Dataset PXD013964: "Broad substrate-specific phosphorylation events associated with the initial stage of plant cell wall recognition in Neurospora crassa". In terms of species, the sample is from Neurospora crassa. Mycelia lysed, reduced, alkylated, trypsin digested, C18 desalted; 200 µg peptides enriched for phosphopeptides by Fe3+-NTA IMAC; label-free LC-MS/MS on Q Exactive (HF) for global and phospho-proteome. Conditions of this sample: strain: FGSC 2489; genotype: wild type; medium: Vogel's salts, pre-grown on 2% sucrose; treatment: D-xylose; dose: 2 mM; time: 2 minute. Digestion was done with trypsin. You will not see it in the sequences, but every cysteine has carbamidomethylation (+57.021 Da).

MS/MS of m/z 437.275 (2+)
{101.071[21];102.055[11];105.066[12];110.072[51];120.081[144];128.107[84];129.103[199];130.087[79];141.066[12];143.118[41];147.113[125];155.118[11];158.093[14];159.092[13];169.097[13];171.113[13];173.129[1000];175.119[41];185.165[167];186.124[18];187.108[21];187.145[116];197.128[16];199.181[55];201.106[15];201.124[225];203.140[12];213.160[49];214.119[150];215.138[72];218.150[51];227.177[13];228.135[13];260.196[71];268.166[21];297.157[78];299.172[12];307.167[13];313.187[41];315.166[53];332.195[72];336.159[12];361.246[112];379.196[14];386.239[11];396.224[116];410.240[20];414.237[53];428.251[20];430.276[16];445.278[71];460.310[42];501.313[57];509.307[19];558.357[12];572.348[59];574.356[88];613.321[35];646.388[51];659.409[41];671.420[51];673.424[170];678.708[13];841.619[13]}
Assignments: [(129.10, "y1-H2O"), (130.09, "y1-NH3"), (147.11, "y1"), (173.13, "a2"), (185.17, "int IV-CO"), (186.12, "int VN-CO"), (187.15, "int TI-CO"), (197.13, "int TI-H2O"), (201.12, "b2"), (213.16, "int IV"), (214.12, "int VN"), (215.14, "int TI"), (260.20, "y2"), (297.16, "int NVT-H2O"), (313.19, "int VNV"), (315.17, "int NVT"), (361.25, "y3"), (386.24, "a4"), (396.22, "b4-H2O"), (414.24, "b4"), (428.25, "int NVTI"), (460.31, "y4"), (574.36, "y5"), (673.42, "y6")]
Shortlist:
- SIVNVTIK, probability 99%
Mods: none; Calculated mass: 872.5331 Da; Backbone bonds with an ion: 6 of 7; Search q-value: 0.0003; Protein's organism: Neurospora crassa; Measured neutral mass: 872.535 Da; Order taken from the database: S1-I2